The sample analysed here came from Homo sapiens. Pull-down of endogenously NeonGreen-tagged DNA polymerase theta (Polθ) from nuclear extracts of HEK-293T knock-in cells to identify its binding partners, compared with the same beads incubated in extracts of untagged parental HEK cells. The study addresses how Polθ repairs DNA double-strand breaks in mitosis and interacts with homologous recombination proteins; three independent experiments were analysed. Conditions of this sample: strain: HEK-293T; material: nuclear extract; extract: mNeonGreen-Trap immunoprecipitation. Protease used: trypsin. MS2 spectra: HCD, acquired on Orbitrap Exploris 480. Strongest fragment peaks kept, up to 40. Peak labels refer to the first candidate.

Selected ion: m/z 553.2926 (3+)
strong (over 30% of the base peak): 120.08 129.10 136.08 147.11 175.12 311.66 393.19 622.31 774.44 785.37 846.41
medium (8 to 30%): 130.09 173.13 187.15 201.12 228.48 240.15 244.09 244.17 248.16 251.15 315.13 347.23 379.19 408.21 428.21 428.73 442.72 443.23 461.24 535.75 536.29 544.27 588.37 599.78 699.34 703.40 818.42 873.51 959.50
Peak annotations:
ion	m/z
y1-H2O+	129.10
y1-NH3+	130.09
imm. Y	136.08
y1+	147.11
int(VT-CO)	173.13
int(VT)	201.12
int(DQ)	244.09
y2+	248.16
b6++	311.66
int(ADQ)	315.13
y3+	347.23
b7++	393.19
b4+	408.21
int(ADQI)	428.21
b8++	442.72
b10++	535.75
y5+	588.37
b11++	599.78
b6+	622.31
y6+	703.40
y7+	774.44
b7+	785.37
Call: GGRHVDYVADQIVTK [0.99]
PTMs: none
Molecular formula: C72H116N22O23
Calculated monoisotopic mass: 1656.8584 Da
Precursor error: -1.4 ppm
Taxon: Homo sapiens
Neutral mass: 1656.856 Da
Order taken from the database: G1-H4, V5-D6